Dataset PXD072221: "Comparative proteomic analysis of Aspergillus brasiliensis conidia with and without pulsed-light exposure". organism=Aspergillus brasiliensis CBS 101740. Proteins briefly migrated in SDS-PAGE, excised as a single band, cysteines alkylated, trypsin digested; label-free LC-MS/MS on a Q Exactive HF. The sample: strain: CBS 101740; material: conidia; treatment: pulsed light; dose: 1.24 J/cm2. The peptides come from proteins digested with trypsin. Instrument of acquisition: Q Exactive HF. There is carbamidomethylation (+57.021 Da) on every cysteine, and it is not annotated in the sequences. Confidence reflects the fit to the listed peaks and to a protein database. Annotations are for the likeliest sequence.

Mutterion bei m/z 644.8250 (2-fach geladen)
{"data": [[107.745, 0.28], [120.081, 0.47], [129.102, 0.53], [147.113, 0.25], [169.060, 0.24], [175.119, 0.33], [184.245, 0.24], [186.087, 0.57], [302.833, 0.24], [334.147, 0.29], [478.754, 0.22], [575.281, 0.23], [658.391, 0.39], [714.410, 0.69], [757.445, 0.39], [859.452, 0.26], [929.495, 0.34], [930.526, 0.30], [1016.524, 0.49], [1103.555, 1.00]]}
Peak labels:
- 175.12: y1
- 658.39: y5
- 757.45: y6
- 929.50: y8
- 1016.52: y9
- 1103.56: y10
- 186.09: b2
- 169.06: b2-17
Best match: GQSSGDVQELIR
Confidence: 90%
Modified residues: none; Molecular formula: C52H89N17O21; Intensity explained: 48%; Taxon: Aspergillus brasiliensis; Neutral mass: 1287.635 Da